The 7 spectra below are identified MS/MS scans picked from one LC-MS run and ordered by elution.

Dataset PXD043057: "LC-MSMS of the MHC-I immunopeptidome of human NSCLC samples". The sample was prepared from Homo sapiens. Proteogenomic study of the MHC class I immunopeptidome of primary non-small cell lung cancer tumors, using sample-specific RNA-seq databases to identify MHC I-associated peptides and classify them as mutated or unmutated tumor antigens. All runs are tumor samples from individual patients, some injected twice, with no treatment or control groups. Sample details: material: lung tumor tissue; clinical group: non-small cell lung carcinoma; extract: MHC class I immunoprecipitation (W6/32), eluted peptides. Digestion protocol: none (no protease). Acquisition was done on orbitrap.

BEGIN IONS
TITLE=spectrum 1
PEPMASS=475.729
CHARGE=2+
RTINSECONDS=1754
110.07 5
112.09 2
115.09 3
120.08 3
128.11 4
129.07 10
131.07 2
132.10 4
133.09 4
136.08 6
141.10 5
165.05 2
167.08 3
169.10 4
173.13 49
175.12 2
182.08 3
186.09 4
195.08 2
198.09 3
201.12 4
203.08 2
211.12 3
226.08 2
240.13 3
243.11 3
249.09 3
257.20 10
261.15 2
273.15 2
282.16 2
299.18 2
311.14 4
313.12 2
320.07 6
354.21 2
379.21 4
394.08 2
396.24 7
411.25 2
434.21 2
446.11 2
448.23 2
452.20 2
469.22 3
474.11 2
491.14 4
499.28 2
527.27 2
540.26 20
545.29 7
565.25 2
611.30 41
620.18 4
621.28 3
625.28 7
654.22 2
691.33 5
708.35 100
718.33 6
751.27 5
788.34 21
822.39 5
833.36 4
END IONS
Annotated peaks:
m/z 182.08: y1
m/z 313.12: y2
m/z 469.22: y3
m/z 540.26: y4
m/z 611.30: y5
m/z 708.35: y6
m/z 822.39: y7
m/z 129.07: b2
m/z 243.11: b3
m/z 452.20: y3-NH3
m/z 691.33: y6-NH3
m/z 226.08: b3-NH3
m/z 141.10: int(PA-CO)
m/z 169.10: int(PA)
m/z 186.09: int(AN)
m/z 240.13: int(PAA)
m/z 299.18: int(AAR)
m/z 396.24: int(PAAR)
m/z 527.27: int(PAARM)
m/z 112.09: Imm-R-NH3
m/z 136.08: Imm-Y
Match: GANPAARMY (very high, 99%)
Calculated monoisotopic mass: 949.4440 Da
Bonds covered: 7 of 8
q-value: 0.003

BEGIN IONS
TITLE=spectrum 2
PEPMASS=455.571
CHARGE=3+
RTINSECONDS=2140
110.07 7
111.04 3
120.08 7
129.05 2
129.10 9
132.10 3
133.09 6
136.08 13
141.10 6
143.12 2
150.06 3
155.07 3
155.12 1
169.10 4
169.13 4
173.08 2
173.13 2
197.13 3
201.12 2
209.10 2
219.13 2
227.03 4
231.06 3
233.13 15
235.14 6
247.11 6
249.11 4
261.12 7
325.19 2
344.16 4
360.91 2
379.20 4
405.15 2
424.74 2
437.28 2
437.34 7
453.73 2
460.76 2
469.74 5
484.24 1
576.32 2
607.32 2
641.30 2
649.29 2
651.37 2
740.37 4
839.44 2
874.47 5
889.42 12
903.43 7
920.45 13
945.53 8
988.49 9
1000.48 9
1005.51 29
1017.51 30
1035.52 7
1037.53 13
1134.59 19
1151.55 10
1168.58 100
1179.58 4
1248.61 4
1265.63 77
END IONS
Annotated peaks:
m/z 150.06: y1
m/z 649.29: y5
m/z 453.73: y7^2
m/z 1005.51: y8
m/z 1168.58: y9
m/z 1265.63: y10
m/z 197.13: b2
m/z 889.42: y7-NH3
m/z 988.49: y8-NH3
m/z 1151.55: y9-NH3
m/z 1248.61: y10-NH3
m/z 169.13: a2
m/z 173.13: int(VT-CO)
m/z 201.12: int(VT)
m/z 233.13: int(PY-CO)
m/z 261.12: int(PY)
m/z 136.08: Imm-Y
Match: VPYVTRERDVM (very high, 99%)
Calculated monoisotopic mass: 1363.6918 Da
Bonds covered: 6 of 10
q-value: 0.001

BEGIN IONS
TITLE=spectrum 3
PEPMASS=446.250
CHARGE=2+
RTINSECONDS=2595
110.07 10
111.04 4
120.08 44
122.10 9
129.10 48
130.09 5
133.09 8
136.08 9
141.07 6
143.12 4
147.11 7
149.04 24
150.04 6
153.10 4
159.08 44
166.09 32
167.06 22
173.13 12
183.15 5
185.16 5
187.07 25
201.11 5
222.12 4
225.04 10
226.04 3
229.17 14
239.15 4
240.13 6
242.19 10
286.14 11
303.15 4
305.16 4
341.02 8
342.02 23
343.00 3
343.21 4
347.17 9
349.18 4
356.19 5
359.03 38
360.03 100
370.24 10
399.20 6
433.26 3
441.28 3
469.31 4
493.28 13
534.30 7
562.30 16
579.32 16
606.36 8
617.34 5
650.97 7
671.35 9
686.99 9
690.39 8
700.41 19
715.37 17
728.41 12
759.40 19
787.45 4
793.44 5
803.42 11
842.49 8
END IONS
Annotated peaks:
m/z 166.09: y1
m/z 493.28: y4
m/z 606.36: y5
m/z 187.07: b2
m/z 286.14: b3
m/z 347.17: y3-H2O
m/z 159.08: a2
m/z 370.24: int(LKQ)
m/z 441.28: int(LKQA)
m/z 469.31: int(VLKQ)
m/z 120.08: Imm-F
Match: DAVLKQAF (high, 95%)
Calculated monoisotopic mass: 890.4862 Da
Bonds covered: 4 of 7
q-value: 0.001

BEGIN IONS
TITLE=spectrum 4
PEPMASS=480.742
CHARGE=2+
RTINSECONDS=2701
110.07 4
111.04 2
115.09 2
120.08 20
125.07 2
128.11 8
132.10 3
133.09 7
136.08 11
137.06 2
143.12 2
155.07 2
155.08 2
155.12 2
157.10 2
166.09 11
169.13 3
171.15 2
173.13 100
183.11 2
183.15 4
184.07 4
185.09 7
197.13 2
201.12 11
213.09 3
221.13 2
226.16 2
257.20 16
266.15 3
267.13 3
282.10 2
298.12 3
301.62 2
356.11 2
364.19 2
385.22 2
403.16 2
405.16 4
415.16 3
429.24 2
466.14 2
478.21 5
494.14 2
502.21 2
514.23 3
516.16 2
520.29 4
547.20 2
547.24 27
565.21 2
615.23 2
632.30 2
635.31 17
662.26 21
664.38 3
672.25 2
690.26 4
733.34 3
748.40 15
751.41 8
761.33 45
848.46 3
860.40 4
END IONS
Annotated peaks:
m/z 166.09: y1
m/z 267.13: y2
m/z 364.19: y3
m/z 520.29: y4
m/z 635.31: y5
m/z 748.40: y6
m/z 213.09: b2
m/z 185.09: a2
m/z 120.08: Imm-F
Match: DPLDRPTF (very high, 99%)
Calculated monoisotopic mass: 959.4712 Da
Bonds covered: 6 of 7
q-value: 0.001

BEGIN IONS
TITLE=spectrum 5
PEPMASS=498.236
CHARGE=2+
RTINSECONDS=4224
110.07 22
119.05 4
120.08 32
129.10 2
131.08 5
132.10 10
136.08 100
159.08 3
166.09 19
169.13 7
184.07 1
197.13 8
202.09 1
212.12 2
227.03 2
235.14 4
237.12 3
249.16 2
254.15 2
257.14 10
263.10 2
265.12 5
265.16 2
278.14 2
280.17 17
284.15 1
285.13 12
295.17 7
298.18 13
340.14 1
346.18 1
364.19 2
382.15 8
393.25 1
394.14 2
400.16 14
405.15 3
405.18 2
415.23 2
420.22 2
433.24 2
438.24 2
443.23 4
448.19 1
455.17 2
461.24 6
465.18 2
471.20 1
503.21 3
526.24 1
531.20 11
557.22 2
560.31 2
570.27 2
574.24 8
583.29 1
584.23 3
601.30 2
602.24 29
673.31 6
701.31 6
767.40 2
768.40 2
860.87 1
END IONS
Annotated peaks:
m/z 132.10: y1
m/z 295.17: y2
m/z 285.13: b2
m/z 400.16: b3
m/z 531.20: b4
m/z 602.24: b5
m/z 701.31: b6
m/z 382.15: b3-H2O
m/z 584.23: b5-H2O
m/z 257.14: a2
m/z 503.21: a4
m/z 574.24: a5
m/z 673.31: a6
m/z 263.10: int(FD)
m/z 394.14: int(FDM)
m/z 465.18: int(FDMA)
m/z 110.07: Imm-H
m/z 120.08: Imm-F
m/z 136.08: Imm-Y
Match: HFDMAVYL (very high, 99%)
Calculated monoisotopic mass: 994.4582 Da
Bonds covered: 6 of 7
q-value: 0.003

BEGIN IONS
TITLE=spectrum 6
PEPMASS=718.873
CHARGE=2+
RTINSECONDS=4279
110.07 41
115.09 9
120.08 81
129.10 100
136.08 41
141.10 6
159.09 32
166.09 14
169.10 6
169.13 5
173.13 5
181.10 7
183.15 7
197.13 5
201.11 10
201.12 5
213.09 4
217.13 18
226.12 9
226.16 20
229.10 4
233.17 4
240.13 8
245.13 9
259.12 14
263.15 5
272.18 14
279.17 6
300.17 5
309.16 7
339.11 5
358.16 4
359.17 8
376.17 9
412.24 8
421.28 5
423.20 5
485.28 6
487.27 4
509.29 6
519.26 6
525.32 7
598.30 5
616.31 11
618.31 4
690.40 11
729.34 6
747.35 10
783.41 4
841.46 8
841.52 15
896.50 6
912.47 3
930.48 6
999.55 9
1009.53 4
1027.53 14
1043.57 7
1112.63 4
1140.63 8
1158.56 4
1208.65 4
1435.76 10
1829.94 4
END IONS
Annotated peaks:
m/z 166.09: y1
m/z 279.17: y2
m/z 690.40: y5
m/z 1208.65: y9
m/z 229.10: b2
m/z 376.17: b3
m/z 618.31: b5
m/z 747.35: b6
m/z 1043.57: y8-H2O
m/z 358.16: b3-H2O
m/z 729.34: b6-H2O
m/z 201.11: a2
m/z 359.17: int(PFN)
m/z 412.24: int(PKW)
m/z 487.27: int(PFNK)
m/z 519.26: int(FNKE)
m/z 525.32: int(PKWL)
m/z 616.31: int(PFNKE)
m/z 120.08: Imm-F
m/z 159.09: Imm-W
Match: MPFNKEPKWLF (very high, 99%)
Calculated monoisotopic mass: 1435.7322 Da
Bonds covered: 6 of 10
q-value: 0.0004

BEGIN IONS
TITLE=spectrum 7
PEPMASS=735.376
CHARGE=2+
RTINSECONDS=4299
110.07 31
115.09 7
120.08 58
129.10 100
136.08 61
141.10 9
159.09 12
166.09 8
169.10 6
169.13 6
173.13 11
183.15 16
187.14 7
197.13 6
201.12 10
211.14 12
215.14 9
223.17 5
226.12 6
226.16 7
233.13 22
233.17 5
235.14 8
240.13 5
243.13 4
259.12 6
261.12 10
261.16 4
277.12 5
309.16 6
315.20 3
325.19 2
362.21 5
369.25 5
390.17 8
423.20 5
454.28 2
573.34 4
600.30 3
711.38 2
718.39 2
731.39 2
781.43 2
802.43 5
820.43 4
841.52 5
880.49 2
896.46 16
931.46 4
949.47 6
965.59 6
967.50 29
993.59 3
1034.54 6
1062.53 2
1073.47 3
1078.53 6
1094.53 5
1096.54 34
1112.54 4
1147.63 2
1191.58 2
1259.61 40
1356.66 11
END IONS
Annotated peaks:
m/z 166.09: y1
m/z 711.38: y5
m/z 896.46: y7
m/z 967.50: y8
m/z 1096.54: y9
m/z 1259.61: y10
m/z 1356.66: y11
m/z 211.14: b2
m/z 1062.53: b9
m/z 277.12: y2-H2O
m/z 1078.53: y9-H2O
m/z 183.15: a2
m/z 1034.54: a9
m/z 215.14: int(LE-CO)
m/z 233.13: int(PY-CO)
m/z 233.17: int(FL-CO)
m/z 243.13: int(LE)
m/z 261.12: int(PY)
m/z 261.16: int(FL)
m/z 390.17: int(PYE)
m/z 120.08: Imm-F
m/z 136.08: Imm-Y
Match: LPYEAGQRFLEF (very high, 99%)
Calculated monoisotopic mass: 1468.7351 Da
Bonds covered: 8 of 11
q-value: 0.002